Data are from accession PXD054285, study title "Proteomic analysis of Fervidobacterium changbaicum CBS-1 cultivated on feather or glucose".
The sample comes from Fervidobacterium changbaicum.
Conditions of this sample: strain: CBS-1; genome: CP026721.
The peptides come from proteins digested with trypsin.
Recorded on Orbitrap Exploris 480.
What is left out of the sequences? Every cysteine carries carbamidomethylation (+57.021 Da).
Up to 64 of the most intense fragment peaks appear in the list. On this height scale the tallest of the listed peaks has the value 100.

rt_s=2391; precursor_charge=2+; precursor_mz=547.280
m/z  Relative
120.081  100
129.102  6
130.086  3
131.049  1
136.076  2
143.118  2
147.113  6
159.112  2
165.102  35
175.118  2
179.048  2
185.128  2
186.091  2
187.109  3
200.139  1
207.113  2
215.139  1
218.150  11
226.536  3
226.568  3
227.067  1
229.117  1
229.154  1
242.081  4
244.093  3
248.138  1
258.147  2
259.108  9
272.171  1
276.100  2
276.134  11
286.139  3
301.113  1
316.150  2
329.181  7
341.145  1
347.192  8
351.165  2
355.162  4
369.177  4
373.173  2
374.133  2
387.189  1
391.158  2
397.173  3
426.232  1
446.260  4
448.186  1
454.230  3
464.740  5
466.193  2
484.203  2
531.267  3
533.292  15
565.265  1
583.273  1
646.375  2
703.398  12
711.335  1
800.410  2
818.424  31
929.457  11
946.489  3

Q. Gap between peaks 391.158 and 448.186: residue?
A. The gap is 57.028, which matches glycine (G), residue mass 57.021.

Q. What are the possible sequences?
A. FQDGISVEAK
Estimated probability: 0.99

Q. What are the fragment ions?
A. 147.11 y1 | 218.15 y2 | 347.19 y3 | 446.26 y4 | 533.29 y5 | 646.38 y6 | 703.40 y7 | 818.42 y8 | 946.49 y9 | 276.13 b2 | 391.16 b3 | 448.19 b4 | 129.10 y1-H2O | 130.09 y1-NH3 | 200.14 y2-H2O | 329.18 y3-H2O | 258.15 y5-H2O(2+) | 800.41 y8-H2O | 929.46 y9-NH3 | 464.74 y9-H2O(2+) | 259.11 b2-NH3 | 374.13 b3-NH3 | 248.14 a2 | 159.11 internal-SV-CO | 187.11 internal-SV | 229.12 internal-VE | 244.09 internal-QD | 286.14 internal-DGI | 301.11 internal-QDG | 316.15 internal-SVE | 373.17 internal-DGIS | 387.19 internal-SVEA | 120.08 imm F

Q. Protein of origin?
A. Nitroreductase (CBS1_09875, A0ABX5QUY7), residues 119 to 128.